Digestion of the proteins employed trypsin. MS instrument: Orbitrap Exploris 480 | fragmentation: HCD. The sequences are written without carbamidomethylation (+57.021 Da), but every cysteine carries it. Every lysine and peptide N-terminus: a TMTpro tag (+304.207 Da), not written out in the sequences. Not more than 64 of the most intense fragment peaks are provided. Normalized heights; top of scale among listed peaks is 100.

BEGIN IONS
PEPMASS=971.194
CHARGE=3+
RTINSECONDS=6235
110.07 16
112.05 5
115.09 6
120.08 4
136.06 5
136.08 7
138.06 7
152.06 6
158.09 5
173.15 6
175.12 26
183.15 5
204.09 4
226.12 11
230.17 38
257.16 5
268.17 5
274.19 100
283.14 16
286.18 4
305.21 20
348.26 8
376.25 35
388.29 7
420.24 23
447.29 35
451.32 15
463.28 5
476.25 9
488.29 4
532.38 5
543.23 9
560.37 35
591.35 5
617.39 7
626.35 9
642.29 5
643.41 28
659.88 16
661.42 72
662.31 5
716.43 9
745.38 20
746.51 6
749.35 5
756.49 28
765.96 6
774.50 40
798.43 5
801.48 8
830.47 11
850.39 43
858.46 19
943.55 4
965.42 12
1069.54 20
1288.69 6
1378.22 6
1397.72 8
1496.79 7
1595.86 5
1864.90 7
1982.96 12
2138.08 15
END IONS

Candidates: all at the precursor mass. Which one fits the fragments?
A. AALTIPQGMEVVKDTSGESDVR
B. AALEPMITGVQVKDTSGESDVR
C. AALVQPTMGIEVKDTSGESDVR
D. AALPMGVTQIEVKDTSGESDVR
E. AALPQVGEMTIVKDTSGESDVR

A, sequence AALTIPQGMEVVKDTSGESDVR. The matched b and y ions number 18 for A, 12 for B, 12 for C, 12 for D and 12 for E.

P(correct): 99%
Assignments:
* 274.19 = y2
* 661.42 = b4
* 850.39 = y8
* 774.50 = b5
* 376.25 = b1
* 447.29 = b2
* 560.37 = b3
* 756.49 = b5-H2O
* 643.41 = b4-H2O
* 175.12 = y1
* 1069.54 = y17 2+
* 305.21 = cleaved tag
* 283.14 = internal PQG
* 2138.08 = y17
* 965.42 = y9
* 226.12 = internal PQ
* 543.23 = internal PQGME
* 476.25 = y4
* 1397.72 = y10
* 348.26 = a1
* 1496.79 = y11
* 746.51 = a5
* 749.35 = y7
* 532.38 = a3
* 1595.86 = y12
* 158.09 = y1-NH3
* 798.43 = y12 2+
* 268.17 = internal ALT-H2O
* 642.29 = internal PQGMEV
* 662.31 = y6
* 257.16 = y2-NH3
* 286.18 = internal ALT